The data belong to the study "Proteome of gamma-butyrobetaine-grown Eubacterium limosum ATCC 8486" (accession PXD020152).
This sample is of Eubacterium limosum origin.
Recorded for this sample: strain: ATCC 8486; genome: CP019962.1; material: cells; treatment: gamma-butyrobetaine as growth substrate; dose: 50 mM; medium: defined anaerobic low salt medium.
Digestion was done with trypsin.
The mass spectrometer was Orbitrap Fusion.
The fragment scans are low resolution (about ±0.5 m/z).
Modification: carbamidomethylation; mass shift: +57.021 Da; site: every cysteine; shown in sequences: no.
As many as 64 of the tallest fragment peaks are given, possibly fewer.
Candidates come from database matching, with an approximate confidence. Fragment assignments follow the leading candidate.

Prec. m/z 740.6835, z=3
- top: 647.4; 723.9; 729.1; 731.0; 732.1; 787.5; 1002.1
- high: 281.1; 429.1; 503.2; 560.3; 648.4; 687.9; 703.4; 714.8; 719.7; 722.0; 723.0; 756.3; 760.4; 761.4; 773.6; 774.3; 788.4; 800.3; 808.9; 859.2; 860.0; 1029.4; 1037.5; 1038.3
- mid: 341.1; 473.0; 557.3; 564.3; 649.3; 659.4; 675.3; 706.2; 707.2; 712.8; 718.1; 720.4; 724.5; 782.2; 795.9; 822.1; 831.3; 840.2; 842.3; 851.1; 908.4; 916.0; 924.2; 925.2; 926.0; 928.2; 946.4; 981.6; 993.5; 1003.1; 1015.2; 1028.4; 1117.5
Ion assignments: y5 (560.3); y6 +S (647.4); y7 +I (760.4); y11 (1117.5); y13^2 +EA (659.4); y14^2 +E (723.9); y15^2 +V (773.6); y16^2 +A (808.9); y17^2 +T (859.2); y18^2 +E (924.2); b4 (503.2); b6 +TA (675.3); b7 +V (774.3); b14^2 (731.0); b15^2 +I (787.5); b19^2 (1002.1); b20^2 +A (1037.5); b14-18^2 (722.0); y6 M+1 (648.4); y7 M+1 (761.4)
Putative peptide: EMLETAVEEAGDNAISDNLAK
Estimated confidence: 99%
Competing matches: n/a
PTMs: none | Chemical formula: C91H150N24O38S | Calculated monoisotopic mass: 2219.0264 Da | Precursor mass error: +1.0 ppm | Intensity explained: 46% | Bonds covered: 12 of 20 | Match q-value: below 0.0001 | Neutral mass: 2219.029 Da